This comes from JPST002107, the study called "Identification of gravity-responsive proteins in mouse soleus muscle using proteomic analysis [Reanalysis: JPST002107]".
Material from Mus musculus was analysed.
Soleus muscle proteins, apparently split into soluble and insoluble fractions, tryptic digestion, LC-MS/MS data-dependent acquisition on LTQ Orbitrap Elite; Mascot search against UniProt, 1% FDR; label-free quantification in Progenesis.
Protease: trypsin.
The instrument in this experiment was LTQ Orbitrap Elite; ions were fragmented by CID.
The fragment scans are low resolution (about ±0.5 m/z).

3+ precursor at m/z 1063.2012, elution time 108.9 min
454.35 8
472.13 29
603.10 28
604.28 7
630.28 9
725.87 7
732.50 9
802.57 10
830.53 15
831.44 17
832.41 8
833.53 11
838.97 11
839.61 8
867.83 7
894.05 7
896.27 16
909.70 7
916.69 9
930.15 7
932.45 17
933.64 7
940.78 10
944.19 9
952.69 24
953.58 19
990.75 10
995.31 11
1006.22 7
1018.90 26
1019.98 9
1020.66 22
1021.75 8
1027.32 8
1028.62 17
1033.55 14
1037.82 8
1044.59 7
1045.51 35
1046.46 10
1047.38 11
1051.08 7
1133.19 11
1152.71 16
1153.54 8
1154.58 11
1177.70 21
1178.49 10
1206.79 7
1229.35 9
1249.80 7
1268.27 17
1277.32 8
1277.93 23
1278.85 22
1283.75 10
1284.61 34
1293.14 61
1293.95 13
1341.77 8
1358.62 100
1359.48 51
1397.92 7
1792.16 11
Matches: {"LAASEAATAISHQAIQILGGMGYVTEMPAER as its M+1 isotope": 0.45, "LAASEAATAISHQAIQ[Deamidated]ILGGMGYVTEMPAER": 0.30, "LAASEAATAISHQ[Deamidated]AIQILGGMGYVTEMPAER": 0.10, "other": 0.15}
From protein: Short-chain specific acyl-CoA dehydrogenase, mitochondrial (Acads, Q07417)
Residues: 350-380
Protein's organism: Mus musculus
Interpreted peaks (top candidate): 472.13 = y4 or b5 | 603.10 = y5 | 604.28 = y5 isotope | 833.53 = y7 | 838.97 = b17^2 | 932.45 = y8 | 933.64 = y8 isotope | 952.69 = b20^2 | 1177.70 = b24^2 | 1283.75 = b26-H2O^2 or y11 | 1293.14 = b26^2 | 1358.62 = y26^2 or b27^2